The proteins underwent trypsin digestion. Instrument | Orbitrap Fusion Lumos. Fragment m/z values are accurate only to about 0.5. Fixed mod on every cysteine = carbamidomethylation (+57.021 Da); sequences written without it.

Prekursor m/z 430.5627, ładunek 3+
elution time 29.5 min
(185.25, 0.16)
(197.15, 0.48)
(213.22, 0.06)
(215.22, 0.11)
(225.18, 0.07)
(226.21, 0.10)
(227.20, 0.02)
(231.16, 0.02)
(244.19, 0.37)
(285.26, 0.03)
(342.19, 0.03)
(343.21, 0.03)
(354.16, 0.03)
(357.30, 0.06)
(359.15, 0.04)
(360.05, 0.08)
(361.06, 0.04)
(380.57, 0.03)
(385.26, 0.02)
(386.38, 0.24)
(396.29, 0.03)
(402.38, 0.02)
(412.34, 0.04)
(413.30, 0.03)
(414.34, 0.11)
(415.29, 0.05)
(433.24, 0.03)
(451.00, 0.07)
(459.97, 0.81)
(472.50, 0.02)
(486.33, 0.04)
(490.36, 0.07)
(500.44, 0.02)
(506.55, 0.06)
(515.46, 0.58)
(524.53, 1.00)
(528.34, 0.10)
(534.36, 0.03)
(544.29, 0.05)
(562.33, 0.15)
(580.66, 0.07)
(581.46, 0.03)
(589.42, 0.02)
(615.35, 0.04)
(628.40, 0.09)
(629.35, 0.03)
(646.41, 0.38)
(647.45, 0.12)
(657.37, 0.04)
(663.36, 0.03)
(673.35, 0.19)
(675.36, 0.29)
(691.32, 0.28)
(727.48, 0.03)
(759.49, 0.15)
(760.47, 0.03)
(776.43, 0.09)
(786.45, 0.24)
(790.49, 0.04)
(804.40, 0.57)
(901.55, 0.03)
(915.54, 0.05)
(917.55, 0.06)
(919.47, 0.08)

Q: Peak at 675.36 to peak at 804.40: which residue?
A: Observed difference: 129.04. Matching residue: glutamate (E). Residue mass: 129.04.

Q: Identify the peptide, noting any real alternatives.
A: {"EIEFREELPK": "very high"}

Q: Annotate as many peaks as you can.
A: 215.22 [a(2)] | 225.18 [b(2)-H2O] | 226.21 [y(2)-H2O] | 244.19 [y(2)] | 354.16 [b(3)-H2O] | 357.30 [y(3)] | 386.38 [y(6)²⁺] | 459.97 [y(7)²⁺] | 486.33 [y(4)] | 524.53 [y(8)²⁺] | 615.35 [y(5)] | 675.36 [b(5)] | 786.45 [b(6)-H2O] | 804.40 [b(6)]